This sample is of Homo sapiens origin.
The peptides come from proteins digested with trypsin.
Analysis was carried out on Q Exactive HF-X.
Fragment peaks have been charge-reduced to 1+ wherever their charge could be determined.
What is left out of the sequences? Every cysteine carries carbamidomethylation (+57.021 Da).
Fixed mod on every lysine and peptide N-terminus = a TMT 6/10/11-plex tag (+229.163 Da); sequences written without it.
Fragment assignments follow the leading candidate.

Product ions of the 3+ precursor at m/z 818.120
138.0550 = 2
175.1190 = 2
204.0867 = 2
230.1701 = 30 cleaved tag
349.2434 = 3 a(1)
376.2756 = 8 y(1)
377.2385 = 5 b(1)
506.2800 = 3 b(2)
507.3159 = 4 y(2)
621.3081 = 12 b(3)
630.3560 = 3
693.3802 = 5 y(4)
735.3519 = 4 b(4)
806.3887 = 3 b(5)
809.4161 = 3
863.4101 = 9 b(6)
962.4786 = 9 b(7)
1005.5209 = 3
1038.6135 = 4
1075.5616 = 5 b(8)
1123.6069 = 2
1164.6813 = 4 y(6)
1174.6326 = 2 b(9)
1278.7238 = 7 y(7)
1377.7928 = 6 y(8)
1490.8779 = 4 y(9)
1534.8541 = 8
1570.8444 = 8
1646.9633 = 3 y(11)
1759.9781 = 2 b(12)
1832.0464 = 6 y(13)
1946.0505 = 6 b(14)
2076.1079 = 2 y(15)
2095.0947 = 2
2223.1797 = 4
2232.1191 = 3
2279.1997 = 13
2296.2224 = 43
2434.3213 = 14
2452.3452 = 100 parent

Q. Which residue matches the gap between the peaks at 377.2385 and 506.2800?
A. Taking the difference yields 129.0415, in agreement with glutamate (E), residue mass 129.0426.

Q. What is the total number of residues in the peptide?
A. It has 16 residues.

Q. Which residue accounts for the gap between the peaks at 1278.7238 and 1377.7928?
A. It works out to 99.0690, which fits valine (V) (residue mass 99.0684).

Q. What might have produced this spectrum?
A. {"FEDNAGVIVNNKGEMK": "secure"}